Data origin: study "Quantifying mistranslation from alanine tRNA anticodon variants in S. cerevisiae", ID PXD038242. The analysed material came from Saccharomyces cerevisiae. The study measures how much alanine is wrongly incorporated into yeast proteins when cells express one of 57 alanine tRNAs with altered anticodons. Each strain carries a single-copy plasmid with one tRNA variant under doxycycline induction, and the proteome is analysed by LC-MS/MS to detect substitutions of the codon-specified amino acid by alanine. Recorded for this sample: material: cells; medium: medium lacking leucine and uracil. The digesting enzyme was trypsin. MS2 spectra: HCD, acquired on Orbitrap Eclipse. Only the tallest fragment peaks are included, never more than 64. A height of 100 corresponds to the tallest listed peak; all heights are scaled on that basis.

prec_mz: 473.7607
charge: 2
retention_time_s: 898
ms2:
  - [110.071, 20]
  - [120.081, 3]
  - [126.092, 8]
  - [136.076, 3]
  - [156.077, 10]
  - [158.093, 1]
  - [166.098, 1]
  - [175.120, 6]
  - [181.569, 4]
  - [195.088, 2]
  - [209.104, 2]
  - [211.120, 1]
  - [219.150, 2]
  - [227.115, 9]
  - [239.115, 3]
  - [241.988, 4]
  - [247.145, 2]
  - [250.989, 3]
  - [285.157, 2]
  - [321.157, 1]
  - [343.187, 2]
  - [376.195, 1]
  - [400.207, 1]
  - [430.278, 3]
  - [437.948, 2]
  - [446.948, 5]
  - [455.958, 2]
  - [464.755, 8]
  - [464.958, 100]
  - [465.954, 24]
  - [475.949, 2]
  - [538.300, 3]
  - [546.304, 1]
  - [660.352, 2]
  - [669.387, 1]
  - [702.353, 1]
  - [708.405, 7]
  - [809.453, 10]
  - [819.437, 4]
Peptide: HTK(ac)SLYR, probability 0.99
Mods: acetylation on K3
Calculated monoisotopic mass: 945.5032 Da
Precursor error: +3.8 ppm
Matched intensity: 27%
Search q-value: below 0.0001
Protein match: Uncharacterized protein YGR017W (YGR017W, P53210)
Position in protein: 212-218
Neutral mass: 945.507 Da
Identified fragments: 175.120: y1, 538.300: y4, 708.405: y5, 809.453: y6, 239.115: b2, 158.093: y1-NH3, 321.157: y2-NH3, 211.120: a2, 464.755: parent-H2O++, 110.071: imm. H, 126.092: imm. K(ac)-NH3, 136.076: imm. Y